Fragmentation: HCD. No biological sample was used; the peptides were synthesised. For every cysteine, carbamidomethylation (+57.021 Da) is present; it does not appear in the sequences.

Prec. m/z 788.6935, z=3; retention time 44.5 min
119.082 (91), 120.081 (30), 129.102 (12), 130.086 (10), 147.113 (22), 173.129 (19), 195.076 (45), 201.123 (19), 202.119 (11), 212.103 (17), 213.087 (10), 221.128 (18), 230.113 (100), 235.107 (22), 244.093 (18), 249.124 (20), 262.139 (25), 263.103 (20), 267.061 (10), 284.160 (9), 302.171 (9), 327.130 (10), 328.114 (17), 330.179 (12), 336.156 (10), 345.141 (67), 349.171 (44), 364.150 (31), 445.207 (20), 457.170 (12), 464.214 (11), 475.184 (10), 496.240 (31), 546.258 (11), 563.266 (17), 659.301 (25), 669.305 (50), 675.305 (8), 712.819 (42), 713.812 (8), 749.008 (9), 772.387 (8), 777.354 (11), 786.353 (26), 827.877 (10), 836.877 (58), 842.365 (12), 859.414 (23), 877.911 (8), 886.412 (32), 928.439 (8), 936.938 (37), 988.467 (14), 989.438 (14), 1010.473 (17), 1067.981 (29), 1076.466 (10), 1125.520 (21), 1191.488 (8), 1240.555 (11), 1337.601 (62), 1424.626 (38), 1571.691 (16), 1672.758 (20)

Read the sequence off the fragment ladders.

The precursor at m/z 788.6935 with charge 3+ has a neutral mass of 2363.059 Da.

y ladder from the C-terminus, baseline water + proton = 19.018:
y1 147.113: +128.095 = K
y2 262.139: +115.026 = D
y3 349.171: +87.032 = S
y4 496.240: +147.069 = F
y5 659.301: +163.061 = Y
y6 772.387: +113.086 = L/I
y7 859.414: +87.027 = S
y8 988.467: +129.053 = E
y9 1125.520: +137.053 = H
y10 1240.555: +115.035 = D
y11 1337.601: +97.046 = P
y12 1424.626: +87.025 = S
y13 1571.691: +147.065 = F
y14 1672.758: +101.067 = T
Difference between MH+ and the last y ion: 691.31 = unidentified residues

Starting from a proton (1.007), the b series reads from the N-terminus:
b2 230.113: +229.106 = a gap (could be Q + T, in either order)
b3 345.141: +115.028 = D

Between the cleavages of b 345.141 and y 1672.758, by the precursor mass: 347.17 = unidentified residues

So far the sequence reads [229.106 Da]D[347.17 Da]TFSPDHESLYFSDK, with masses in place of the unread parts. Any L could be I.

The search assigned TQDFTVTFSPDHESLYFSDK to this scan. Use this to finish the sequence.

The gap of 229.106 is TQ, calculated 229.106.
The gap of 347.17 is FTV, calculated 347.185.
Total: 2363.059 Da calculated, 2363.059 Da from the precursor.

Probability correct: 0.99
Fragment assignments:
147.11  y1
262.14  y2
349.17  y3
496.24  y4
659.30  y5
772.39  y6
859.41  y7
988.47  y8
1125.52  y9
563.27  y9++
1240.56  y10
1337.60  y11
669.31  y11++
1424.63  y12
712.82  y12++
1571.69  y13
786.35  y13++
1672.76  y14
836.88  y14++
886.41  y15++
936.94  y16++
1010.47  y17++
1067.98  y18++
230.11  b2
345.14  b3
129.10  y1-H2O
130.09  y1-NH3
777.35  y13-H2O++
827.88  y14-H2O++
212.10  b2-H2O
213.09  b2-NH3
327.13  b3-H2O
328.11  b3-NH3
475.18  b4-NH3
675.31  b6-NH3
202.12  a2
173.13  int. TV-CO
201.12  int. TV
221.13  int. FT-CO
235.11  int. FS
244.09  int. QD
249.12  int. FT
263.10  int. DF
284.16  int. TVT-H2O
302.17  int. TVT
336.16  int. TFS
364.15  int. DFT
120.08  Imm-F